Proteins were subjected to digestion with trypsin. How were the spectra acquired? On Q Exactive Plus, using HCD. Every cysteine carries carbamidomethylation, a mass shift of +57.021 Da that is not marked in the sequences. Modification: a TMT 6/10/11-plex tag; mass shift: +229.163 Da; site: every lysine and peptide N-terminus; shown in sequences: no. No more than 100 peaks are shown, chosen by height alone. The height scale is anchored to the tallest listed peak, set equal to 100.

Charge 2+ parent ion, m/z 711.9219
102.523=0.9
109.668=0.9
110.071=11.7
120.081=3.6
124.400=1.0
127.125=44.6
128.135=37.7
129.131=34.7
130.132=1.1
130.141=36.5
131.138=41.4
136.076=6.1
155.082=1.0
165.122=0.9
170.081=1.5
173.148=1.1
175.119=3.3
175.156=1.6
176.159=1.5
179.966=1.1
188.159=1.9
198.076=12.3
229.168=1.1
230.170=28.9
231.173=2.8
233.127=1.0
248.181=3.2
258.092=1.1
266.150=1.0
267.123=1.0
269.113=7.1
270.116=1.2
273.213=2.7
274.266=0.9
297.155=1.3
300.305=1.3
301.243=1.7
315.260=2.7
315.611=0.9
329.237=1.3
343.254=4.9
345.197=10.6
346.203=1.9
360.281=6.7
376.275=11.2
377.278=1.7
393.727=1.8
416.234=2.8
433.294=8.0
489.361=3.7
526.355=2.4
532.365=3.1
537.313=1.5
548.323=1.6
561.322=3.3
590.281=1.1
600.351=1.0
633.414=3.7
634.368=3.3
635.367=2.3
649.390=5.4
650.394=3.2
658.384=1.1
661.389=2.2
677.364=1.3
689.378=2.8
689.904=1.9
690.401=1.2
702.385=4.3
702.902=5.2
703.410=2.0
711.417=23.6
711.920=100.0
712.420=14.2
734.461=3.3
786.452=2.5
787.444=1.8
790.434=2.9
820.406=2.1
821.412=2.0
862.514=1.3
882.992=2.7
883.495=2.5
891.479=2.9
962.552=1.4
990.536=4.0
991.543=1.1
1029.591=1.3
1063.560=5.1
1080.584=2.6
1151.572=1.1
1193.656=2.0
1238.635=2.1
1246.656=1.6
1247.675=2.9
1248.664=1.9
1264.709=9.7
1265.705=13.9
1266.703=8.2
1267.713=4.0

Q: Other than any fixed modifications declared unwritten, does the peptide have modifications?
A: Yes. What should be reported: dioxidation on W2.

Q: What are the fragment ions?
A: 376.275 (y_1 +K), 433.294 (y_2 +G), 532.365 (y_3 +V), 633.414 (y_4 +T), 734.461 (y_5 +T), 862.514 (y_6 +Q), 1080.584 (y_7 +W[Dioxidation]), 343.254 (b_1 +L), 561.322 (b_2 +W[Dioxidation]), 689.378 (b_3 +Q), 790.434 (b_4 +T), 891.479 (b_5 +T), 990.536 (b_6 +V), 1063.560 (y_7-NH3), 315.260 (a_1), 661.389 (a_3), 962.552 (a_6), 702.902 (parent-H2O 2+), 711.920 (parent 2+), 230.170 (whole tag), 127.125 (reporter), 128.135 (reporter), 129.131 (reporter), 130.132 (reporter), 130.141 (reporter), 131.138 (reporter), 231.173 (whole tag isotope), 377.278 (y_1 isotope), 703.410 (parent-H2O 2+ isotope), 712.420 (parent 2+ isotope), 991.543 (b_6 isotope)

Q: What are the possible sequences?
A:
#1 LW[Dioxidation]QTTVGK: 90%

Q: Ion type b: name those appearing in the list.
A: b1, b2, b3, b4, b5 and b6.

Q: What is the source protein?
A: Serine-threonine kinase receptor-associated protein (STRAP, Q5ZL33), residues 291 to 298.

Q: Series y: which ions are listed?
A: y1, y2, y3, y4, y5, y6 and y7.

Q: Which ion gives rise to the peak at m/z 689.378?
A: m/z 689.378 is due to b_3, that is, the first 3 residues (LWQ), charge 1+.